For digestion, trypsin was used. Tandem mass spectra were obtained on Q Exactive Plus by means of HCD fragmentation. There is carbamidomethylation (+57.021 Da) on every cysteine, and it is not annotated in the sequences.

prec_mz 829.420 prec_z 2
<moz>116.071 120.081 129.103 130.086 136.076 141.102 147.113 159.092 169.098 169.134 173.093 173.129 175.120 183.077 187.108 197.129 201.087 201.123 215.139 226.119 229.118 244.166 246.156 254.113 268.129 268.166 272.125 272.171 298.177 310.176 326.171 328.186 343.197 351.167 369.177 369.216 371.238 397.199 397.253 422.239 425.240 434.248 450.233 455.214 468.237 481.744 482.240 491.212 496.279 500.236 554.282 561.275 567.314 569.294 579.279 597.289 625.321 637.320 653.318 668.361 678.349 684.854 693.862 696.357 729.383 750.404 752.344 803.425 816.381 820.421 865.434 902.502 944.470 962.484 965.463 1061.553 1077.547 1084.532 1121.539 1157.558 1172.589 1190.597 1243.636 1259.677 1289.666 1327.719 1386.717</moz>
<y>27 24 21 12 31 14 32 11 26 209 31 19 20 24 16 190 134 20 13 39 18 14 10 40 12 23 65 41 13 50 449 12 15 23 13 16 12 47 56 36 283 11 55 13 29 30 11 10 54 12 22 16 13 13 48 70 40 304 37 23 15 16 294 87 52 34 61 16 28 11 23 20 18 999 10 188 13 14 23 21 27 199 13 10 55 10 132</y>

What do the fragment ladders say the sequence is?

The precursor sits at m/z 829.420 with charge 2+, so the neutral mass is 1656.825 Da.

From the C-terminus, the y series, with water plus one proton (19.018) as its origin:
y1 147.113: +128.095 = K
y2 310.176: +163.063 = Y
y? 637.320: +327.144 = a gap of unknown composition
y? 752.344: +115.024 = D
y? 865.434: +113.090 = L/I
y? 962.484: +97.050 = P
y? 1061.553: +99.069 = V
y? 1190.597: +129.044 = E
y? 1289.666: +99.069 = V
y? 1386.717: +97.051 = P
Subtracting the last y ion from MH+: 271.12 = a mass that would fit D + R

b ladder (N-terminus first), start = proton (1.007):
b2 201.087: +200.080 = a mass that would fit A + E
b3 272.125: +71.038 = A
b4 369.177: +97.052 = P
b6 597.289: +228.112 = a mass that would fit D + L/I, or E + V, or M + P
b7 696.357: +99.068 = V

Together the steps give <200.080>APVEVPLD<327.144>YK, with each open stretch written as its mass. Any L could be I.

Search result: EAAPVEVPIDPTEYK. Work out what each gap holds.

200.080 = EA (calculated 200.080)
327.144 = PTE (calculated 327.143)
Whole peptide: calculated 1656.825 Da, measured 1656.825.

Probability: 99%
Fragment matches:
129.103 y1-H2O
130.086 y1-NH3
136.076 imm(Y)
141.102 internal AP-CO
147.113 y1
169.098 internal AP
169.134 internal PV-CO
173.093 a2
183.077 b2-H2O
197.129 internal PV
201.087 b2
201.123 internal VE-CO
229.118 internal VE
254.113 b3-H2O
268.166 internal APV
272.125 b3
310.176 y2
326.171 internal PVE
328.186 internal VEV
351.167 b4-H2O
369.177 b4
425.240 internal PVEV
450.233 b5-H2O
481.744 y8++
491.212 internal PTEY
569.294 a6
579.279 b6-H2O
597.289 b6
637.320 y5
653.318 internal PIDPTE
668.361 a7
678.349 b7-H2O
684.854 y12-H2O++
693.862 y12++
696.357 b7
729.383 y13++
752.344 y6
820.421 precursor-H2O++
865.434 y7
944.470 y8-H2O
962.484 y8
1061.553 y9
1172.589 y10-H2O
1190.597 y10
1289.666 y11
1386.717 y12